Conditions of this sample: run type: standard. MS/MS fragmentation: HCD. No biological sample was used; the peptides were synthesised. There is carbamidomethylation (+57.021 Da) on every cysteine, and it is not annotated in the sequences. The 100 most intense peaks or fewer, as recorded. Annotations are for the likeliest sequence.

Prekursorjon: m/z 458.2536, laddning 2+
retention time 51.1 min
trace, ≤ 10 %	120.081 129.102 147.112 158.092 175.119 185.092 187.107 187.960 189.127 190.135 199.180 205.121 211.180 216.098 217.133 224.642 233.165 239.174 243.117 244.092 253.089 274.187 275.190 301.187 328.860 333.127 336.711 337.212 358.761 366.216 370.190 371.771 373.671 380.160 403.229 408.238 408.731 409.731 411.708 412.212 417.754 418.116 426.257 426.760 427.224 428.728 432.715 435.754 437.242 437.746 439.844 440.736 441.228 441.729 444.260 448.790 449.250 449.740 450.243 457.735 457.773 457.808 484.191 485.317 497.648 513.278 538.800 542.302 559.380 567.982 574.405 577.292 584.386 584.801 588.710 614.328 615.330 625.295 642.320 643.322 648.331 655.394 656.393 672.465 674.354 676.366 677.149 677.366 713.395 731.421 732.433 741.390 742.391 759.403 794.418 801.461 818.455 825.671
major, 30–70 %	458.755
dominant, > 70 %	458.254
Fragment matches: 175.119 is y1; 274.187 is y2; 403.229 is y3; 336.711 is y5 2+; 801.461 is y6; 244.092 is b2; 513.278 is b4; 642.320 is b5; 741.390 is b6; 158.092 is y1-NH3; 542.302 is y4-NH3; 655.394 is y5-NH3; 625.295 is b5-NH3; 216.098 is a2; 614.328 is a5; 713.395 is a6; 449.250 is precursor-H2O 2+; 449.740 is precursor-NH3 2+; 458.254 is precursor 2+; 275.190 is y2 M+1; 337.212 is y5 2+ M+1; 450.243 is precursor-NH3 2+ M+1; 458.755 is precursor 2+ M+1; 615.330 is a5 M+1; 643.322 is b5 M+1; 656.393 is y5-NH3 M+1; 742.391 is b6 M+1
Shortlist:
- NELREVR 90%
Modifications: none
Precursor mass error: -0.8 ppm
Bond coverage: 5 of 6